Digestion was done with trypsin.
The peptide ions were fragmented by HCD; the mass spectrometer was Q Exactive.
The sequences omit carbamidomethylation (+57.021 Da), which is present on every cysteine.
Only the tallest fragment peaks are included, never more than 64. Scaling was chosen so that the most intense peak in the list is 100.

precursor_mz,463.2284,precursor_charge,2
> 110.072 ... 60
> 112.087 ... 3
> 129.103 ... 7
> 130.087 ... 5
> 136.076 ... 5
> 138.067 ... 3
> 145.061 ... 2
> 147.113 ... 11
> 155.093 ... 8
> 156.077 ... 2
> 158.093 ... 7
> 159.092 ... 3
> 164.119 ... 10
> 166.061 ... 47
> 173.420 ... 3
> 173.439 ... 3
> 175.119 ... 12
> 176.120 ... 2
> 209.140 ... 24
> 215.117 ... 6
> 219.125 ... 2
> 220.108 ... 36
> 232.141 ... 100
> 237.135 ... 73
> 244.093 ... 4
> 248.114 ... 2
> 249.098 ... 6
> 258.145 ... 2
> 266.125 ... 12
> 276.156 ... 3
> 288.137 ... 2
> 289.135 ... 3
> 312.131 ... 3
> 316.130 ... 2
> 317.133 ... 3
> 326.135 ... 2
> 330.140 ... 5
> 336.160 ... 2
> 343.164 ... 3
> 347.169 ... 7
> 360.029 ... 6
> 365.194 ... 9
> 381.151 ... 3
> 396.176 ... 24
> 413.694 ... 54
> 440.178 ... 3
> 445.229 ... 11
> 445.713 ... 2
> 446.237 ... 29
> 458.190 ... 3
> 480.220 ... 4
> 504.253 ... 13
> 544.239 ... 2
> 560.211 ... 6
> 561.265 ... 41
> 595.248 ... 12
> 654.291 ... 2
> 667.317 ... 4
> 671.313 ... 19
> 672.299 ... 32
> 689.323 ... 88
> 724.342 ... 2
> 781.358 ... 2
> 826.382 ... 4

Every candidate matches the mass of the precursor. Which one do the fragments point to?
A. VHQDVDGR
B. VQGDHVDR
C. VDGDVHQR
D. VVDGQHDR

Answer A: VHQDVDGR.

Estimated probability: 99%
Peaks accounted for: 232.141 -> y2, 689.323 -> y6, 237.135 -> b2, 110.072 -> imm H, 413.694 -> y7^2, 561.265 -> y5, 672.299 -> y6-17, 446.237 -> y4, 209.140 -> a2, 671.313 -> y6-18, 175.119 -> y1, 266.125 -> internal-HQ, 365.194 -> b3, 158.093 -> y1-17, 347.169 -> y3, 215.117 -> y2-17, 330.140 -> y3-17, 826.382 -> y7, 244.093 -> internal-QD, 480.220 -> b4, 381.151 -> internal-HQD, 343.164 -> internal-QDV, 458.190 -> internal-QDVD, 112.087 -> imm R-17, 219.125 -> b2-18, 336.160 -> y6-18^2, 544.239 -> y5-17